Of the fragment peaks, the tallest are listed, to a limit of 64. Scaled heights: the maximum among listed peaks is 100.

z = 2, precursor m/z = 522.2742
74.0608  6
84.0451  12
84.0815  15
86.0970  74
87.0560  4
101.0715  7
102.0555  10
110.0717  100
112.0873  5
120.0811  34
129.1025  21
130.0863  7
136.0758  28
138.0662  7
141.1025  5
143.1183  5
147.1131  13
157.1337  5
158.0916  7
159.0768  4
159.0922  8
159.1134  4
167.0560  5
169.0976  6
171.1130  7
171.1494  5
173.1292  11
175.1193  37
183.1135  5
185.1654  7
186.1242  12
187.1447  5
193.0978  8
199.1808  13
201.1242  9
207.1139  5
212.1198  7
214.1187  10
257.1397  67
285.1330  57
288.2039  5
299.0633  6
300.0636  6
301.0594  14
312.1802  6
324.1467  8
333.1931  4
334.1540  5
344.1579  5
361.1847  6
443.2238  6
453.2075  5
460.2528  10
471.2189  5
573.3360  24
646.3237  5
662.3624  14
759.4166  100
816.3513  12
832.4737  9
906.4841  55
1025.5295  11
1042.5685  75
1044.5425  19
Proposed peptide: HFWLVGER
Probability: 0.99
Modified residues: none
Chemical formula: C50H70N14O11
Calculated monoisotopic mass: 1042.5348 Da
Precursor error: -1.0 ppm
Explained intensity: 59%
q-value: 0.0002
Source protein: Oligopeptide transporter (SMACR_00272, A0A8S9A443)
Protein's organism: Sordaria macrospora
Measured neutral mass: 1042.534 Da
Fragment annotation: y1 at 175.1193, y3 at 361.1847, y4 at 460.2528, y5 at 573.3360, y6 at 759.4166, y7 at 906.4841, b2 at 285.1330, b3 at 471.2189, y1-NH3 at 158.0916, y3-NH3 at 344.1579, b3-H2O at 453.2075, a2 at 257.1397, a3 at 443.2238, int. FW at 334.1540, Imm-E-H2O at 84.0451, Imm-L/I at 86.0970, Imm-E at 102.0555, Imm-H at 110.0717, Imm-R-NH3 at 112.0873, Imm-F at 120.0811, Imm-W at 159.0922

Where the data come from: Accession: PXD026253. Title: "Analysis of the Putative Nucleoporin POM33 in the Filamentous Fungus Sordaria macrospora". Source species: Sordaria macrospora. Conditions of this sample: material: mycelium; medium: biomalt maize medium (BMM), liquid; time: 3 days growth; extract: anti-TagRFP-T pulldown, in-gel tryptic digest. Cleaved with trypsin. Tandem mass spectra were obtained on Q Exactive HF. Where isotope peaks gave a fragment's charge, it was converted to its singly charged m/z.